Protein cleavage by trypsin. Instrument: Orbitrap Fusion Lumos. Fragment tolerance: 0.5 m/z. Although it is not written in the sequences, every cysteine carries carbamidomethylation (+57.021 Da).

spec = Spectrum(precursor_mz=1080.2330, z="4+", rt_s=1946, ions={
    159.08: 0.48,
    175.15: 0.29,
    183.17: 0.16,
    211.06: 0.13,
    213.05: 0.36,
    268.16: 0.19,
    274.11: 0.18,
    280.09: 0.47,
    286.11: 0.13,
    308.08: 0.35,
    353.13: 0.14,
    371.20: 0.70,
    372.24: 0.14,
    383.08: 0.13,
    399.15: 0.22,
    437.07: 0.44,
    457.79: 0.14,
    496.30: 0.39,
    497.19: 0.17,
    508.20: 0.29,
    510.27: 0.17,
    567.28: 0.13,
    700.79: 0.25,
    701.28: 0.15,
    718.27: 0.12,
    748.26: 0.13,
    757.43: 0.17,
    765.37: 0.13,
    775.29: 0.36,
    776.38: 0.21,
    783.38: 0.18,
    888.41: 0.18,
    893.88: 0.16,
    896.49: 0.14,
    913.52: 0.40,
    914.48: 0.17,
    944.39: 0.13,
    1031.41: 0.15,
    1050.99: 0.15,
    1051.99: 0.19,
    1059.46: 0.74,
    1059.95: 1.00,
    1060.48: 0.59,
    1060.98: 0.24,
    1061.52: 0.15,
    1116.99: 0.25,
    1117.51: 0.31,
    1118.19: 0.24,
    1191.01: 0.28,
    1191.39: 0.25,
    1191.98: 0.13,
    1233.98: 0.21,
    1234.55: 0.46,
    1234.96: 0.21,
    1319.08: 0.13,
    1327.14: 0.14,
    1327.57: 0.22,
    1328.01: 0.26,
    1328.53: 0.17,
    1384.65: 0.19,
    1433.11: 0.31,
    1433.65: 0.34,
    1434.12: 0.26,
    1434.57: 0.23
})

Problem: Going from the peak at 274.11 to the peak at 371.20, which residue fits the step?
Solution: Observed 97.09, residue mass 97.05, matched to proline (P).

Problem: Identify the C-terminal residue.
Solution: Arginine, symbol R.

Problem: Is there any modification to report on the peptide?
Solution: No reportable modification.

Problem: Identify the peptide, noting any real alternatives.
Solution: CFEAPLGLDASEYPDWSFDGSSTGQAEGNNSDCILRPVR
Chance of being right: 0.99

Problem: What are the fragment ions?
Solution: 159.08 is imm W, 175.15 is y1, 274.11 is y2, 280.09 is a2, 308.08 is b2, 371.20 is y3, 372.24 is y3 13C, 437.07 is b3, 508.20 is b4, 510.27 is y4-NH3, 700.79 is y12++ or y20-H2O+++, 718.27 is b6, 765.37 is y13++, 775.29 is b7, 776.38 is b7 13C, 888.41 is b8, 896.49 is y7-NH3, 913.52 is y7, 914.48 is y7 13C, 1031.41 is y19++, 1059.95 is y20++, 1117.51 is y21++, 1191.01 is y22++, 1234.55 is y23++, 1327.57 is y24++, 1384.65 is y25++, 1433.11 is y26++

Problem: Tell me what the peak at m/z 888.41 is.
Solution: The ion observed at m/z 888.41 is b8. It represents the first 8 residues (CFEAPLGL), charge 1+.

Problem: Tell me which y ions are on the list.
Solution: y1, y2, y3, y7, y13, y19, y20, y21, y22, y23, y24, y25 and y26.